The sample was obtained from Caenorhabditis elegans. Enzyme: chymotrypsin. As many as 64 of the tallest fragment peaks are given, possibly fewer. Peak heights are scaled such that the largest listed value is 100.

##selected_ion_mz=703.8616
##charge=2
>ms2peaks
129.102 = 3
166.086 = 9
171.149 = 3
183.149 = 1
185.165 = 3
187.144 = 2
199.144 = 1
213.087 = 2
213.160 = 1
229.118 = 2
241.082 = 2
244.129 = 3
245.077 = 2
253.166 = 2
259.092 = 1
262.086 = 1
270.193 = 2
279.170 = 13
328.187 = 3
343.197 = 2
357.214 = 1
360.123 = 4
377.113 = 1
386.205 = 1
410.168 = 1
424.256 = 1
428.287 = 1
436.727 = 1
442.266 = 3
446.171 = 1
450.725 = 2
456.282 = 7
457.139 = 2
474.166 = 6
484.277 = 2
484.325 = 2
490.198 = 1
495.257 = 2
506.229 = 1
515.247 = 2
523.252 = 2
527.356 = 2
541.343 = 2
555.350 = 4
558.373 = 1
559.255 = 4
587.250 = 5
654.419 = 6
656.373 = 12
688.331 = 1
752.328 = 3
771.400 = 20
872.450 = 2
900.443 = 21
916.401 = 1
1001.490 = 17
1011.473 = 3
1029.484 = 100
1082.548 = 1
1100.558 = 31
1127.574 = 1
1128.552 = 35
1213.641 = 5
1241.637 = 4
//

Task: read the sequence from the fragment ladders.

At charge 2+, a precursor m/z of 703.8616 gives a neutral mass of 1405.709 Da.

b series, reading in from the N-terminus, initial value a proton (1.007):
b2 270.193: +269.186 = a gap, perhaps L/I + R
b4 484.325: +214.132 = a gap, perhaps L/I + T
b5 541.343: +57.018 = G
b6 656.373: +115.030 = D
b7 771.400: +115.027 = D
b8 900.443: +129.043 = E
b9 1029.484: +129.041 = E
b10 1128.552: +99.068 = V
b11 1241.637: +113.085 = L/I
From the end of the b ladder to the whole peptide (MH+, less water): 147.07 = F

The steps fix <gap 269.186><gap 214.132>GDDEEVLF, where a mass stands for residues that they leave open. L = Leu or Ile.

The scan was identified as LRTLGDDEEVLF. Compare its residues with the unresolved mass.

LR weighs 269.185, for the gap of 269.186.
TL weighs 214.132, for the gap of 214.132.
Total: 1405.709 Da calculated, 1405.709 Da from the precursor.

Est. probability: 0.99
Fragment ions:
y1	166.086
y2	279.170
b2	270.193
b4	484.325
b5	541.343
b6	656.373
b7	771.400
b7^2	386.205
b8	900.443
b8^2	450.725
b9	1029.484
b9^2	515.247
b10	1128.552
b11	1241.637
b2-NH3	253.166
b9-H2O	1011.473
a8	872.450
a9	1001.490
a10	1100.558
a11	1213.641
internal-VL-CO	185.165
internal-VL	213.160
internal-EV	229.118
internal-EE-H2O	241.082
internal-DE	245.077
internal-EE	259.092